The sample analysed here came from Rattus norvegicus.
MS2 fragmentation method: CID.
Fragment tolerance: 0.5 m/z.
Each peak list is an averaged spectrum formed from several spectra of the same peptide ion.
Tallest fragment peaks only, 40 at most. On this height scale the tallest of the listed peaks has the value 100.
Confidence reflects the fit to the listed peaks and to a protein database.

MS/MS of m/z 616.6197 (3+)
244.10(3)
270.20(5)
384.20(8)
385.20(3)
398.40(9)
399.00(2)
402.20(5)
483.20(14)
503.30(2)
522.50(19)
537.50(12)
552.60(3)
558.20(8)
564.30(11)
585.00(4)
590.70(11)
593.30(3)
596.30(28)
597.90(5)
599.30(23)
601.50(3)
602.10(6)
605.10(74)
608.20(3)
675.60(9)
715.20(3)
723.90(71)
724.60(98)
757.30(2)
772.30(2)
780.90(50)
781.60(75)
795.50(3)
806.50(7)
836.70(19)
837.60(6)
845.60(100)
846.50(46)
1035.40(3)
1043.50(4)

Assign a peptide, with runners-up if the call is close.
- GTENPFEYDYETVRK, probability 99%

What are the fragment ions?
845.60: y13 2+ | 723.90: y11 2+ or b12 2+ | 780.90: y12 2+ | 836.70: y13-H2O 2+ or y13-NH3 2+ | 483.20: y11 3+ | 537.50: y8 2+ | 564.30: y13 3+ | 675.60: y10 2+ | 398.40: y6 2+ | 602.10: y9 2+ | 270.20: b3-H2O | 795.50: y6 | 1035.40: b9-H2O | 503.30: y4 | 757.30: b7-H2O

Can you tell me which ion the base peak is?
m/z 845.60 corresponds to y13 2+, i.e. the last 13 residues (ENPFEYDYETVRK), charge 2+.

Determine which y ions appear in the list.
y4, y6, y8, y9, y10, y11, y12 and y13.